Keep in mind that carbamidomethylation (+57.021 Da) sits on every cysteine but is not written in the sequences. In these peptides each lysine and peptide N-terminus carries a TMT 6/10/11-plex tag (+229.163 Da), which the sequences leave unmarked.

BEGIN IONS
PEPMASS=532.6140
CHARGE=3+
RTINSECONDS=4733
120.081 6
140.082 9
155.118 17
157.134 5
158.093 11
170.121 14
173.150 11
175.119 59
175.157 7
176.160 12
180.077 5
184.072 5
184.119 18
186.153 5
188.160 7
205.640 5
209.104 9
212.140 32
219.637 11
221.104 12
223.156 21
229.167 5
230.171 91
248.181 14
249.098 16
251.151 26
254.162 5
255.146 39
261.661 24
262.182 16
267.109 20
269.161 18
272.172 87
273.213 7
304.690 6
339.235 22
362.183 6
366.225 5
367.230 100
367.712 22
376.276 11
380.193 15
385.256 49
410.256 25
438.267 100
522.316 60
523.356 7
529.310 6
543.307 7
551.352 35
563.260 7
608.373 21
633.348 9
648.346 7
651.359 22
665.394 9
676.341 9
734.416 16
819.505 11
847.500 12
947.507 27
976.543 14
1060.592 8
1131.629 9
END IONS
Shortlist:
1. HALGGS(ph)LEHLPR, confident, 99%
Mods: phosphorylation on S6
Mass error: +1.1 ppm
Explained intensity: 76%
Bond coverage: 10 of 11
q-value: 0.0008
From protein: Coiled-coil domain-containing protein 85A (Ccdc85a, Q5SP85)
Protein's organism: Mus musculus
Neutral mass: 1594.820 Da
Annotation: [(175.119, "y1 +R"), (272.172, "y2 +P"), (385.256, "y3 +L"), (522.316, "y4 +H"), (261.661, "y4++"), (651.359, "y5 +E"), (367.230, "b1 +H"), (184.119, "b1++"), (438.267, "b2 +A"), (219.637, "b2++"), (551.352, "b3 +L"), (608.373, "b4 +G"), (304.690, "b4++"), (665.394, "b5 +G"), (158.093, "y1-NH3"), (254.162, "y2-H2O"), (255.146, "y2-NH3"), (633.348, "y5-H2O"), (947.507, "y9-H3PO4"), (1060.592, "y10-H3PO4"), (1131.629, "y11-H3PO4"), (734.416, "b6-H3PO4"), (367.712, "b6-H3PO4++"), (847.500, "b7-H3PO4"), (976.543, "b8-H3PO4"), (339.235, "a1"), (523.356, "a3"), (223.156, "HL-CO internal"), (249.098, "EH-H2O internal"), (251.151, "HL internal"), (267.109, "EH internal"), (362.183, "LEH-H2O internal"), (380.193, "LEH internal"), (230.171, "intact tag")]

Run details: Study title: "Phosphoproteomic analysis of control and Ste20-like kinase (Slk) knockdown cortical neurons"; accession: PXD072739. The sample was sourced from Mus musculus. Recorded for this sample: material: cultured cortical neurons; time: 14-15 days in vitro; medium: Basal Medium Eagle with B-27, FBS, glucose, L-glutamine; extract: phosphopeptide enrichment; mixed conditions: control vector (channels 126-128C) and Slk knockdown shRNA (channels 129N-131). The sample was digested using trypsin. MS instrument: Q Exactive | fragmentation: HCD.